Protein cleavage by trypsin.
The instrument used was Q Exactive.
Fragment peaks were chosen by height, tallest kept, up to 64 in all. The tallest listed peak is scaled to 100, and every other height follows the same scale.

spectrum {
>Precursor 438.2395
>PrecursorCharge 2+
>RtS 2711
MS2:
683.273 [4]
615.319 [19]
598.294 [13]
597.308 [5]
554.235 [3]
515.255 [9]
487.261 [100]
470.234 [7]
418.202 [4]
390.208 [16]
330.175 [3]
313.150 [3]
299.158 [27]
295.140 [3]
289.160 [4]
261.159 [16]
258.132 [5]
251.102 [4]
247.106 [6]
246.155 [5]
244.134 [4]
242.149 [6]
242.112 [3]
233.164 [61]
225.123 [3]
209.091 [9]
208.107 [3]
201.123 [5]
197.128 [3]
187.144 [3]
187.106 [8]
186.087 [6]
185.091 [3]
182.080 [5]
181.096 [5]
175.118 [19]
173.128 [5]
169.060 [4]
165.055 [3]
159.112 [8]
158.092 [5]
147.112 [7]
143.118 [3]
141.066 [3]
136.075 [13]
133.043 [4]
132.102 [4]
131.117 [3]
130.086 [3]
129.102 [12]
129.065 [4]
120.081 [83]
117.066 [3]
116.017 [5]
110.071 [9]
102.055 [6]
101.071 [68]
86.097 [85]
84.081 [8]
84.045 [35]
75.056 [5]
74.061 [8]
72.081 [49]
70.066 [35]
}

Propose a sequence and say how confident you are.
FLQPGSAR, probability 99%

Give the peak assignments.
70.07 [Imm-P]; 84.05 [Imm-Q-NH3]; 86.10 [Imm-L/I]; 101.07 [Imm-Q]; 120.08 [Imm-F]; 158.09 [y1-NH3]; 175.12 [y1]; 233.16 [a2]; 242.11 [int(PGS)]; 242.15 [int(LQ)]; 244.13 [y5²⁺]; 246.16 [y2]; 261.16 [b2]; 299.16 [y6-H2O²⁺]; 313.15 [int(PGSA)]; 390.21 [y4]; 470.23 [y5-NH3]; 487.26 [y5]; 597.31 [y6-H2O]; 598.29 [y6-NH3]; 615.32 [y6]